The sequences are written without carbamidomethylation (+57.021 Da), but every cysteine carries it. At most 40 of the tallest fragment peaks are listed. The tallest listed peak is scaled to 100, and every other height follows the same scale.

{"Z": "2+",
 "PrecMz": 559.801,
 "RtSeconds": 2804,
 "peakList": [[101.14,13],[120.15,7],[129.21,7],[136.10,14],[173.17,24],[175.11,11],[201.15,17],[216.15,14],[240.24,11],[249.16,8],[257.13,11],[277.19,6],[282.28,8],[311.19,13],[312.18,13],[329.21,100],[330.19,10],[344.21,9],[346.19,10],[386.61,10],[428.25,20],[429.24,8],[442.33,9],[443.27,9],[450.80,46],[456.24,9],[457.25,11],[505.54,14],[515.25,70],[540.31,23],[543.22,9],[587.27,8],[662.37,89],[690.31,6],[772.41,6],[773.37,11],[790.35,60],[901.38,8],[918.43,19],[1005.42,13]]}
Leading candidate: LSQQFSVPGR [99%]
Mods: none | Share of listed intensity explained: 72% | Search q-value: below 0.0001 | Residues the ladder does not order: V7-G9
Assignments: {"y3 or b3": 329.21, "y6": 662.37, "y5": 515.25, "y7 or b7": 790.35, "y8-H2O++": 450.80, "a2": 173.17, "y4": 428.25, "y8": 918.43, "b2": 201.15, "b3-NH3 or y3-NH3": 312.18, "y9": 1005.42, "b3-H2O or y3-H2O": 311.19, "y1": 175.11, "b4": 457.25, "b7-NH3 or y7-NH3": 773.37, "y5-H2O++": 249.16, "y8-NH3": 901.38, "b5-NH3": 587.27, "imm F": 120.15}

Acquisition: The biological material was derived from Salmonella phage SPN3US. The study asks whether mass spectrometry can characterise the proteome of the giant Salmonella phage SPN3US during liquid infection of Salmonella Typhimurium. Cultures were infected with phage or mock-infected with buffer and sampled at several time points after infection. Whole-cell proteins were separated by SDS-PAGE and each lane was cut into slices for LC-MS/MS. Conditions of this sample: material: cells; medium: M9CA medium with glucose. The digesting enzyme was trypsin. The instrument in this experiment was Orbitrap Fusion Lumos. Expect fragment mass errors of up to 0.5 m/z.